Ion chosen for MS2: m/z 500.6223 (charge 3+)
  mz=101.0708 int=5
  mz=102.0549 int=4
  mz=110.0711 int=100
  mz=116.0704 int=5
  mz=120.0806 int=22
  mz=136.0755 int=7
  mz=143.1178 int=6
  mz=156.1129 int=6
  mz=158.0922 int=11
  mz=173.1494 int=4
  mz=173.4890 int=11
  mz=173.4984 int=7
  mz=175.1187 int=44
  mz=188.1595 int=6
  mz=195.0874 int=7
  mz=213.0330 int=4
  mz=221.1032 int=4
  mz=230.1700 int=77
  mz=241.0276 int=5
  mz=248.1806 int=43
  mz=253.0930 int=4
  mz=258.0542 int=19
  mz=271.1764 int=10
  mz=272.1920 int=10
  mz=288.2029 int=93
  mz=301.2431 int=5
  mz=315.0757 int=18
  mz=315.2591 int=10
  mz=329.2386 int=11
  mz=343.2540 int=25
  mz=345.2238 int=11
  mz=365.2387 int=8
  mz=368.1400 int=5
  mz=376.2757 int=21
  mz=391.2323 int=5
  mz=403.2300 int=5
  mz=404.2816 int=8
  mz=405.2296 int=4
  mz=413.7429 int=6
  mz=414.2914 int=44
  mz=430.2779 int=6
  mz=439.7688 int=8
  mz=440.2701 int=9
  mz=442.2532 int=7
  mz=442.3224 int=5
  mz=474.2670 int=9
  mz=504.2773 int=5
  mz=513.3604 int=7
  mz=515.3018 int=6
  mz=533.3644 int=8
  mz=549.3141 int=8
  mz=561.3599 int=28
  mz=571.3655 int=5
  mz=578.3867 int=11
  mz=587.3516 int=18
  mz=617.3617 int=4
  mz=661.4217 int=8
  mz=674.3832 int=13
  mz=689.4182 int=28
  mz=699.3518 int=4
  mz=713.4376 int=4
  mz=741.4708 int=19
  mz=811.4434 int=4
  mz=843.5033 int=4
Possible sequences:
1) (+229.16)-IAFQHGITDLR (confidence 99%)
Modifications: a TMT 6/10/11-plex tag on the N-terminus
Molecular formula: C65[13C]4H111N18[15N]O18
Calculated monoisotopic mass: 1498.8459 Da
Error: -0.6 ppm
Explained intensity: 62%
Bonds covered: 10 of 10
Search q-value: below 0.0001
Neutral mass: 1498.845 Da
Order not fixed by the main ion series: none
Ion assignments: 110.0711 -> immonium H, 288.2029 -> y2+, 230.1700 -> whole tag, 175.1187 -> y1+, 414.2914 -> b2+, 561.3599 -> b3+, 689.4182 -> b4+, 343.2540 -> b1+, 120.0806 -> immonium F, 674.3832 -> y6+, 158.0922 -> y1-NH3+, 315.2591 -> a1+, 271.1764 -> y2-NH3+, 533.3644 -> a3+, 549.3141 -> b8++, 661.4217 -> a4+, 195.0874 -> internal HG, 442.2532 -> b6++, 413.7429 -> b5++, 403.2300 -> y3+, 504.2773 -> y4+, 101.0708 -> immonium Q, 405.2296 -> b5-NH3++, 617.3617 -> y5+, 811.4434 -> y7+

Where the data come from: Taxon: Sus scrofa domesticus. Sample conditions: strain: Large White; material: myocardial tissue. The digestion used trypsin. Fragmentation: HCD; instrument: Orbitrap Fusion.